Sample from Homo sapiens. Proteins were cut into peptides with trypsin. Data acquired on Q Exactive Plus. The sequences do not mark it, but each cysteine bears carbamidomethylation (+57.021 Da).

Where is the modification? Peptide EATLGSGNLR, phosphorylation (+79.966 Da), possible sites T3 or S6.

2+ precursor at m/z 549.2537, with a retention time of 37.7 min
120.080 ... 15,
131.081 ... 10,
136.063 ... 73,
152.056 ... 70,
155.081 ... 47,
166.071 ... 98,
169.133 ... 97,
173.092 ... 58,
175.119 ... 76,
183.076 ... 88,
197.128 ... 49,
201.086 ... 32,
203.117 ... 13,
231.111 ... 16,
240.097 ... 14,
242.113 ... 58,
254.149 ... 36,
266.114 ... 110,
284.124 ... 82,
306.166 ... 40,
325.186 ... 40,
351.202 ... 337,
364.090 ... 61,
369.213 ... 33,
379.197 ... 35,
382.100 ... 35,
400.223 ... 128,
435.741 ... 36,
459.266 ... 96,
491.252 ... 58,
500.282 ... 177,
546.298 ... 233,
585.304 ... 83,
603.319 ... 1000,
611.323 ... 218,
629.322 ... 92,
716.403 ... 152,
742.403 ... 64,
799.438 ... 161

With the modification on T3 there is a fit to y5 at 546.298, y6 at 603.319 and y7 at 716.403; with it on S6 there is not. The site is T3: EAT[+79.9663]LGSGNLR.

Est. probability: 0.99
Identified fragments: 173.092: a2 | 175.119: y1 | 183.076: b2-H2O | 201.086: b2 | 284.124: b3-H3PO4 | 364.090: b3-H2O | 382.100: b3 | 400.223: y8-H3PO4++ | 435.741: y9-H3PO4++ | 459.266: y4 | 546.298: y5 | 585.304: y6-H2O | 603.319: y6 | 716.403: y7 | 799.438: y8-H3PO4